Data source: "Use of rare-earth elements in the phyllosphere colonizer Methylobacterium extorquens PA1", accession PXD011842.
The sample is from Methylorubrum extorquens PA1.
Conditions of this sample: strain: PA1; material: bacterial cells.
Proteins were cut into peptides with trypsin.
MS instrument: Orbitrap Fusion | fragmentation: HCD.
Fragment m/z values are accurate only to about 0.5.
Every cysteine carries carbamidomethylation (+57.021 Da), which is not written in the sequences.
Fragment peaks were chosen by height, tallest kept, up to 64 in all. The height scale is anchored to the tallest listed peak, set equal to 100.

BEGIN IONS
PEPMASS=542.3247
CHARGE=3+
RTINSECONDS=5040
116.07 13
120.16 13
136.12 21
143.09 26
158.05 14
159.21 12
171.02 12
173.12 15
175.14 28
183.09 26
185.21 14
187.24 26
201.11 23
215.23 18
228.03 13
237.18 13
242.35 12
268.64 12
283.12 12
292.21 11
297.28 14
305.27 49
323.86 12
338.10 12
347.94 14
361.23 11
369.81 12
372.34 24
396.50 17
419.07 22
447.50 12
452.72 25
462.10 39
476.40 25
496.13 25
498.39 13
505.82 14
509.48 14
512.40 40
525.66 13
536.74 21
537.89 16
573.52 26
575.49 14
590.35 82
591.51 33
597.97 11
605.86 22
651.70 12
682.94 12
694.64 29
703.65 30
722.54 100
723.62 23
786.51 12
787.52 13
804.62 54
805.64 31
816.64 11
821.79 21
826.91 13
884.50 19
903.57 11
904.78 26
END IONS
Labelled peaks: y1 +R (175.14) | y4 +GLM (476.40) | y5 +N (590.35) | y6 +L (703.65) | y7 +T (804.62) | y8 +V (903.57) | b4 (512.40) | b5^2 +P (305.27) | b6 +I (722.54) | b8^2 +VT (462.10) | b10^2 +LN (575.49) | precursor-H2O^3 (536.74) | y5 isotope (591.51) | b6 isotope (723.62) | y7 isotope (805.64)
Assignment: ERLLPIVTLNGLMR (prob. 99%)
Chemical formula: C72H129N21O19S; Calculated mass: 1623.9494 Da; Explained intensity: 42%; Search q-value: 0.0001; Measured neutral mass: 1623.952 Da; Residues the ladder does not order: E1-L4, G11-M13